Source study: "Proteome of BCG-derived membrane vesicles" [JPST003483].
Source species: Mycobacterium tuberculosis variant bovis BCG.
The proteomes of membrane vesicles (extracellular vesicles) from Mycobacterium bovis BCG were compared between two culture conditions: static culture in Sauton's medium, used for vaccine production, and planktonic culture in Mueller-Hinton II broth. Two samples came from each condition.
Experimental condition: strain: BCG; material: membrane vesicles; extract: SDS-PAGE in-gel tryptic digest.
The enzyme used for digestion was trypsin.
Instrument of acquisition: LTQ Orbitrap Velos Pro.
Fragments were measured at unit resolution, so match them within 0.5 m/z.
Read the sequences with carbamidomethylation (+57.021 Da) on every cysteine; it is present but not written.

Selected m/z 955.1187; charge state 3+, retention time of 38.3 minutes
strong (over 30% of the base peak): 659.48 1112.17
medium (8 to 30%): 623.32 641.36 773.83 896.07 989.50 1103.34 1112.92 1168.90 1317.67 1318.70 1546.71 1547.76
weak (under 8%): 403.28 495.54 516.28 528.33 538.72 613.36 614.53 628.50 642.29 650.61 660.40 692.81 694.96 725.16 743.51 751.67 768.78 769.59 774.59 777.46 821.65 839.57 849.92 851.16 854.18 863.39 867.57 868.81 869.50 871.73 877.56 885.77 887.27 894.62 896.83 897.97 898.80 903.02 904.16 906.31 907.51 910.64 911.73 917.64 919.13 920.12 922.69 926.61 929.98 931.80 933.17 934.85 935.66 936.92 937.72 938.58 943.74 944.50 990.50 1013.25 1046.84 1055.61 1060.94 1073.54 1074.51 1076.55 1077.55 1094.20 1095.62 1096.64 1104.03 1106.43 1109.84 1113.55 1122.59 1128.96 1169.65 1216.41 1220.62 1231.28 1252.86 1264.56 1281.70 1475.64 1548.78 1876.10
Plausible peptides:
1. GGLGGWIPTSFGGSSNAPGSSPDGGFLGGGGR	almost certain
Modified residues: none; Molecular formula: C124H183N37O42; Monoisotopic mass: 2862.3321 Da; Cleavages seen: 14 of 31; Species: Mycobacterium tuberculosis; Measured neutral mass: 2862.334 Da; Order taken from the database: G1-L3, G4-W6, P8-S10, G13-N16, G19-S20, P22-D23, G24-F26, G28-R32
Peak assignments:
403.28: y5
516.28: y6
528.33: b6
613.36: a7
623.32: b7-H2O
641.36: b7
642.29: b7 iso1
659.48: y15++
694.96: y16++
773.83: b17++
777.46: y9
867.57: y20++
894.62: b20++
896.07: y21++
926.61: b10
989.50: y11
990.50: y11 iso1
1073.54: b11
1074.51: b11 iso1
1076.55: y12
1077.55: y12 iso1
1103.34: y25-H2O++ or y25-NH3++
1112.17: y25++
1168.90: y26++
1169.65: b13-H2O
1220.62: y14
1231.28: b27++
1317.67: y15
1318.70: y29++
1475.64: b16
1546.71: b17
1547.76: b17 iso1